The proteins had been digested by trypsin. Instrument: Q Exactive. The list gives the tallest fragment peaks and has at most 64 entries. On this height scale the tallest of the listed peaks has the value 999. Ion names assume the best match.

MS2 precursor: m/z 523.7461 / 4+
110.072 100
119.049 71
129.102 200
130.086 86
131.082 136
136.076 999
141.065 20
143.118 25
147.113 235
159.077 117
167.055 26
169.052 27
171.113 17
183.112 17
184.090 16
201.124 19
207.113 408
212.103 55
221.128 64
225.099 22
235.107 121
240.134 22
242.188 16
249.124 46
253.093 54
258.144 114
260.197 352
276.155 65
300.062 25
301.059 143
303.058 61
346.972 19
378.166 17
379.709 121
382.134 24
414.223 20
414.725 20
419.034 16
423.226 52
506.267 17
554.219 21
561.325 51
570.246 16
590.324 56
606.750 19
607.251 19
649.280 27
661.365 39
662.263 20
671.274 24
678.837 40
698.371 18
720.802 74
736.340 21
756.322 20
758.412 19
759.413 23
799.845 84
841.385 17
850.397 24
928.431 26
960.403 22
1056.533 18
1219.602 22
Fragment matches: [(136.076, "immonium Y"), (207.113, "a(2)"), (260.197, "y(2)"), (147.113, "y(1)"), (129.102, "y(1)-H2O"), (131.082, "internal AS-CO"), (235.107, "b(2)"), (159.077, "internal AS"), (258.144, "internal SAV"), (110.072, "immonium H"), (130.086, "y(1)-NH3"), (253.093, "internal DH"), (561.325, "y(5)"), (678.837, "y(11)++"), (649.280, "b(17)+++"), (928.431, "y(8)"), (143.118, "internal AV-CO"), (382.134, "internal EDH"), (850.397, "y(14)++"), (225.099, "internal HS"), (1219.602, "y(10)"), (240.134, "internal SAV-H2O"), (736.340, "y(12)++"), (141.065, "internal AS-H2O"), (698.371, "y(6)"), (1056.533, "y(9)"), (841.385, "y(14)-H2O++"), (171.113, "internal AV"), (242.188, "y(2)-H2O")]
Likeliest peptide: YASAVEDHYKDDHSVDIK (confidence 0.99)
Modified residues: none
Elemental formula: C91H134N24O33
Calculated monoisotopic mass: 2090.9545 Da
Share of listed intensity explained: 71%
Backbone bonds with an ion: 11 of 17
Source protein: GPI anchored protein, putative (AFUA_4G09600, Q4WPK6)
Residues: 523-540
Residues the ladder does not order: Y1-A2, S3-A4, V5-E6, S14-D16